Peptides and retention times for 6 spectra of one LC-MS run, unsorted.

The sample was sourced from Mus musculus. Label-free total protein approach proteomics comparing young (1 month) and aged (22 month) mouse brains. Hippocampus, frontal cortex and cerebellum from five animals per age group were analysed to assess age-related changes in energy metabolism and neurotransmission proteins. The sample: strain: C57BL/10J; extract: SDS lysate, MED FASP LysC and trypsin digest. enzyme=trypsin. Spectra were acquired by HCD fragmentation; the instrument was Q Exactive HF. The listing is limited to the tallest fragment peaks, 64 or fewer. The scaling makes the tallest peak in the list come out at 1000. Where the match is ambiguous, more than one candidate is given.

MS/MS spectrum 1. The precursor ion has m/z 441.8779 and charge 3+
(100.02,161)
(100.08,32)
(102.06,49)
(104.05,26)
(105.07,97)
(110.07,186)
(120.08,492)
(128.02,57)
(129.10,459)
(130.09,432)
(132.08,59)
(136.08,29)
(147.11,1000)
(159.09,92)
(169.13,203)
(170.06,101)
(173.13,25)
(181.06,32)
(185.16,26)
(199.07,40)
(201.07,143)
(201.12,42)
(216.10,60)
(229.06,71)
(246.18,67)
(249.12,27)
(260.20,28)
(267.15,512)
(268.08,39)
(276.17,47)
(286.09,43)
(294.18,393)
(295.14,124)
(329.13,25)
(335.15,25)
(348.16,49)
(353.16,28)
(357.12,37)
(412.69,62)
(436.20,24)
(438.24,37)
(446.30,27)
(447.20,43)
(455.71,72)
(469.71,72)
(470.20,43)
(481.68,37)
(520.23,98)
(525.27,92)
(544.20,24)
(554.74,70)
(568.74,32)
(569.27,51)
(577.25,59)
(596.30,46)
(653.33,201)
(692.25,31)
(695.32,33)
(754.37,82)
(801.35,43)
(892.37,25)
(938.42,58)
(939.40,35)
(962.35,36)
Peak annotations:
104.05  imm. M
129.10  y1-H2O+
130.09  y1-NH3+
147.11  y1+
159.09  imm. W
173.13  y3++
246.18  y2+
436.20  p-NH3+++
446.30  y4+
481.68  b8-NH3++
544.20  b4-NH3+
569.27  y10++
962.35  b8-NH3+
Match: WDRCMADTVVK (confidence 99%)
Elution time: 50.0 minutes

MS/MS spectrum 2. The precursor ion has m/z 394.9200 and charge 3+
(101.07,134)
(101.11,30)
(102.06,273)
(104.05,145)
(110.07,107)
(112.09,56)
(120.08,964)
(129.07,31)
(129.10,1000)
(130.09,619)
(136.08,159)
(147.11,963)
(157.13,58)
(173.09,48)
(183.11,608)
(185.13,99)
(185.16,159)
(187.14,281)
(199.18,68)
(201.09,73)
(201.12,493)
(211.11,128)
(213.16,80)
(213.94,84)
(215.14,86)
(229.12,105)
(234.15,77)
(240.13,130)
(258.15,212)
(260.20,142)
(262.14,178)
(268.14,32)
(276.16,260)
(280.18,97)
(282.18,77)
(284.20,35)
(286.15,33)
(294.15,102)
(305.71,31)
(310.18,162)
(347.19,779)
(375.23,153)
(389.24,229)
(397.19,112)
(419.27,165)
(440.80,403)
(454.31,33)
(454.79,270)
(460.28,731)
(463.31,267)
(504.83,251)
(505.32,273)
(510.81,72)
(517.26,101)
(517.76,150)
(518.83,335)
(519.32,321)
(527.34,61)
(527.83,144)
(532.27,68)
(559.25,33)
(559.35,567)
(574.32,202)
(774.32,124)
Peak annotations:
101.07  imm. Q
101.11  imm. K
112.09  imm. R-NH3
129.10  y1-H2O+
130.09  y1-NH3+
147.11  y1+
258.15  y2-NH3+
305.71  b5++
389.24  p-NH3+++
419.27  b7++
454.31  b4+
454.79  b8++
518.83  b9++
Match: RLALRINAQK (confidence 99%)
Elution time: 32.8 minutes

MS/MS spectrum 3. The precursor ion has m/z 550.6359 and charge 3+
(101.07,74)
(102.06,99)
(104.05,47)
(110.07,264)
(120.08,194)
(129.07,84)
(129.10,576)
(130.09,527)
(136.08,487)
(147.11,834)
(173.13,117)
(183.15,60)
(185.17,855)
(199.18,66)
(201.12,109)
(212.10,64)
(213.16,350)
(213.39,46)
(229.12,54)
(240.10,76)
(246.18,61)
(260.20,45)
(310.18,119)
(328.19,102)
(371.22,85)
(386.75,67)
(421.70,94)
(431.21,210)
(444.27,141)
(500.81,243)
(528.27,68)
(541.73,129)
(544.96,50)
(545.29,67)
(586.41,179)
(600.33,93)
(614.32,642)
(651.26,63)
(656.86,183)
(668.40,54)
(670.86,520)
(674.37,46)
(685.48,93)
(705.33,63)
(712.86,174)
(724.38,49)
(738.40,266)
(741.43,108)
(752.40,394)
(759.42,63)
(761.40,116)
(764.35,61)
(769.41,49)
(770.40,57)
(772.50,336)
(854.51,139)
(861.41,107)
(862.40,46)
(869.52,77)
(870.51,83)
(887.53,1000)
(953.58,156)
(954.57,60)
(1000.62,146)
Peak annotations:
102.06  imm. E
129.10  y1-H2O+
130.09  y1-NH3+
136.08  imm. Y
147.11  y1+
310.18  y2+
528.27  b4+
544.96  p-NH3+++
545.29  p-NH3+++ 13C
614.32  b10++
670.86  b11++
738.40  y12-H2O++
752.40  b12++
770.40  b6+
Match: RLEELERTAELYK (confidence 99%)
Likely interfering peptide: VLDSVARIVK/2 at m/z 550.35, with b2+ 213.16, y2+ 246.18, b3+ 328.19, y5+ 586.41, b7+ 741.43, y7+ 772.50, b8+ 854.51, y8+ 887.53, b9+ 953.58, y9+ 1000.62
Elution time: 56.1 minutes

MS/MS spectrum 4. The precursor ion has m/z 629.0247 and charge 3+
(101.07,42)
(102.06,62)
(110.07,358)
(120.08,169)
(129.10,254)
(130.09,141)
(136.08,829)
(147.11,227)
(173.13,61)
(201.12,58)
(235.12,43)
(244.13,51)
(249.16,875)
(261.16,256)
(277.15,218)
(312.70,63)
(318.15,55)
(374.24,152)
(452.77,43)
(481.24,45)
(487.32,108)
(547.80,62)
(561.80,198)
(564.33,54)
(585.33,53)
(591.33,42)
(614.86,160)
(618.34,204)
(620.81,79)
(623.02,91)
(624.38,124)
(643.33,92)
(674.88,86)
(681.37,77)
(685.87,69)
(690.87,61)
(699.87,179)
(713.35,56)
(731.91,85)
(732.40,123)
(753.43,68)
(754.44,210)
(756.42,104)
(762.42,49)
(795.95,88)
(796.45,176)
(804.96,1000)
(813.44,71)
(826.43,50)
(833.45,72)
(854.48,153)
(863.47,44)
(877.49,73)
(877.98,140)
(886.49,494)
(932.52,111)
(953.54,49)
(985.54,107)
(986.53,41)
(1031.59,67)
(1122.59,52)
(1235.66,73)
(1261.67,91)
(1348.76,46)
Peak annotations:
102.06  imm. E
110.07  imm. H
129.10  y1-H2O+
130.09  y1-NH3+
136.08  imm. Y
147.11  y1+
173.13  int VT-CO
201.12  int VT
244.13  y2-NH3+
249.16  a2+
261.16  y2+
277.15  b2+
312.70  y5++
374.24  y3+
481.24  int TEHL
487.32  y4+
591.33  y10++
623.02  p-H2O+++
624.38  y5+
690.87  b12-H2O++
699.87  b12++
753.43  y6+
754.44  y13++
756.42  b13++
795.95  y14-H2O++
796.45  y14-NH3++
804.96  y14++
833.45  b7+
854.48  y7+
877.49  y15-H2O++
877.98  y15-NH3++
886.49  y15++
932.52  b8+
953.54  y8+
1031.59  b9+
1261.67  b11+
Match: LYTGLREVVTEHLINK (confidence 99%)
Elution time: 73.2 minutes

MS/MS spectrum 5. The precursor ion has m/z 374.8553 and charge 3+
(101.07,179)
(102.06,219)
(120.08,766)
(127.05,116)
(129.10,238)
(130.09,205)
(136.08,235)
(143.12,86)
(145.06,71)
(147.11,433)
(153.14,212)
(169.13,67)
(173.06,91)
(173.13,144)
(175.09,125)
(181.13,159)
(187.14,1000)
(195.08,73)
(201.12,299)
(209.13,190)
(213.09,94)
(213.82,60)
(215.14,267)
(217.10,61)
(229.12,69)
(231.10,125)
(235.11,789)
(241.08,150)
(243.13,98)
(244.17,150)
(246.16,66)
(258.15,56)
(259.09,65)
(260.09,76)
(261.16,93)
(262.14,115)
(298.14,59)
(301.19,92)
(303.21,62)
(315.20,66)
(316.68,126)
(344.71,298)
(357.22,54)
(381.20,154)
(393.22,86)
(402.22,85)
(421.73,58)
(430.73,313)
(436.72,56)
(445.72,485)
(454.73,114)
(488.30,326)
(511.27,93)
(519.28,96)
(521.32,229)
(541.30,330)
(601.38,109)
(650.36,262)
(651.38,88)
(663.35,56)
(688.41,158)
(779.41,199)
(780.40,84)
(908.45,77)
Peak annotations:
120.08  imm. F
129.10  y1-H2O+
130.09  y1-NH3+
147.11  y1+
235.11  a2+
260.09  int GDS
301.19  y6++
344.71  y7++
402.22  y8++
421.73  y9-H2O++
430.73  y9++
488.30  y5+
601.38  y6+
688.41  y7+
Match: DFGDSLARGGK (confidence 99%)
Likely interfering peptide: TLEEEFARK/3 at m/z 374.87, with b2+ 215.14, y2+ 303.21, y4+ 521.32, y5+ 650.36, y6+ 779.41, y7+ 908.45
Elution time: 38.2 minutes

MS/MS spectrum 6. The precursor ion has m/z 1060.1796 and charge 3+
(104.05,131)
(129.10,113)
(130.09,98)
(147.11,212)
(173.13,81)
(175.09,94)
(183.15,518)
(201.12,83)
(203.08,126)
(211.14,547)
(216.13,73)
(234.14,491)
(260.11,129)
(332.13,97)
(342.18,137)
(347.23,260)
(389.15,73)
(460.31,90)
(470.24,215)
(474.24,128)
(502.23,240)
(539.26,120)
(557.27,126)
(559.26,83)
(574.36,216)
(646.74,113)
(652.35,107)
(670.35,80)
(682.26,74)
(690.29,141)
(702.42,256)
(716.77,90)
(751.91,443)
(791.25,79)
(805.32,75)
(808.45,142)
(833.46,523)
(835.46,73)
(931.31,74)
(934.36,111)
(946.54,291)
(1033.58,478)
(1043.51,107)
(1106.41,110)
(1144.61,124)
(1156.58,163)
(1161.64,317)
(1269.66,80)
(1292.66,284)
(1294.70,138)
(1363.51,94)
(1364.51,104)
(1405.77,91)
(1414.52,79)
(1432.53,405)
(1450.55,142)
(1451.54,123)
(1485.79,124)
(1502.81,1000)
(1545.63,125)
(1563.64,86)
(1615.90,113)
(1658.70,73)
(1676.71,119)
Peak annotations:
104.05  imm. M
129.10  y1-H2O+
130.09  y1-NH3+
147.11  y1+
173.13  int SI-CO
175.09  a2+
183.15  int LP-CO
201.12  int SI
203.08  b2+
211.14  int LP
216.13  y2-H2O+
234.14  y2+
260.11  int MQ
332.13  b3+
342.18  int PIM
347.23  y3+
389.15  b4+
460.31  y4+
470.24  int PIMQ
474.24  a5+
502.23  b5+
557.27  int PIMQS
559.26  b6+
574.36  y5+
690.29  b7+
702.42  y6+
751.91  y13++
805.32  b8+
808.45  y14++
833.46  y7+
934.36  b9+
946.54  y8+
1033.58  y9+
1106.41  b11+
1144.61  y10-NH3+
1161.64  y10+
1292.66  y11+
1363.51  b14+
1364.51  b14+ 13C
1405.77  y12+
1432.53  b15-H2O+
1450.55  b15+
1485.79  y13-NH3+
1502.81  y13+
1545.63  b16-H2O+
1563.64  b16+
1615.90  y14+
1658.70  b17-H2O+
1676.71  b17+
Match: AMEGLGMDEGDGEASILPIMQSIMQNLLSK (confidence 99%)
Elution time: 106.7 minutes